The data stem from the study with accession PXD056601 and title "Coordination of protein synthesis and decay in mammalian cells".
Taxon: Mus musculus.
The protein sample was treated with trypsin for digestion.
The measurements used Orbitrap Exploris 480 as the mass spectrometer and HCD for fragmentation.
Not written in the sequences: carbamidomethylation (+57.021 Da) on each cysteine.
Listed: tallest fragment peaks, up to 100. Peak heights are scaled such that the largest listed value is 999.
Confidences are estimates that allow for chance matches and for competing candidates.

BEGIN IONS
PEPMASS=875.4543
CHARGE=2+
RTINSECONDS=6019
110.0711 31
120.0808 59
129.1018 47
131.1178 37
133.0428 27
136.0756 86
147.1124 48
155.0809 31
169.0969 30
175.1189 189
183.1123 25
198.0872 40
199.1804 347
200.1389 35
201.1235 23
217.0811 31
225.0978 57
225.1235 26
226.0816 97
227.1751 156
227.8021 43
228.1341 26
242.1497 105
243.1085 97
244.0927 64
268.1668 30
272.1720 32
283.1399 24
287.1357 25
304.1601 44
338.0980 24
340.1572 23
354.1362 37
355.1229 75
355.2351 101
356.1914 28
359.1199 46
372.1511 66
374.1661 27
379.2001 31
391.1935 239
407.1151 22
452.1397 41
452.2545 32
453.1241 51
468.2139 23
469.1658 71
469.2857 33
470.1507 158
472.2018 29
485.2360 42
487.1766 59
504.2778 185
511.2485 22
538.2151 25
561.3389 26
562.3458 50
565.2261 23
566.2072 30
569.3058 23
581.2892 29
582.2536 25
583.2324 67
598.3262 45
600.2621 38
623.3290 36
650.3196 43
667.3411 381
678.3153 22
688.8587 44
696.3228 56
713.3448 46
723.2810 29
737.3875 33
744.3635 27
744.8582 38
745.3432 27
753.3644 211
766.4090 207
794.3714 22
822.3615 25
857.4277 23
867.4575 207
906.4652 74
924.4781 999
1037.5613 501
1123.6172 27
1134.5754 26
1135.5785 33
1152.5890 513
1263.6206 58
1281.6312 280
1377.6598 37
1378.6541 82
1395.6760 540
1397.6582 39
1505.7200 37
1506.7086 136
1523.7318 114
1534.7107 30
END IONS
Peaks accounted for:
immonium Y	136.0756
y1	175.1189
internal TV-H2O	183.1123
a2	199.1804
internal TV	201.1235
internal SE	217.0811
internal NE-H2O	226.0816
b2	227.1751
internal LQ	242.1497
internal QN	243.1085
internal NE	244.0927
y2-NH3	287.1357
y2	304.1601
b3	355.2351
internal LQN	356.1914
internal NED	359.1199
internal QNE	372.1511
y3-NH3	374.1661
y3	391.1935
b4-NH3	452.2545
internal NEDL	472.2018
internal LQNE	485.2360
internal QNED	487.1766
y4	504.2778
b5-NH3	581.2892
y5-NH3	650.3196
y5	667.3411
b6-NH3	696.3228
b6	713.3448
y13-H2O^2+	753.3644
y6	766.4090
y7	867.4575
y8-H2O	906.4652
y8	924.4781
y9	1037.5613
y10-H2O	1134.5754
y10-H2O isotope	1135.5785
y10	1152.5890
y11-H2O	1263.6206
y11	1281.6312
y12-H2O	1377.6598
y12-NH3	1378.6541
y12	1395.6760
y13-H2O	1505.7200
y13-NH3	1506.7086
y13	1523.7318
Proposed peptide: LLQNEDLGTVYLSER [firm, 99%]
PTMs: none; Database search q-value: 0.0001; Protein: Pre-rRNA-processing protein TSR1 homolog (Tsr1, Q5SWD9); Species: Mus musculus; Observed mass: 1748.894 Da; Stretches of unproven order: none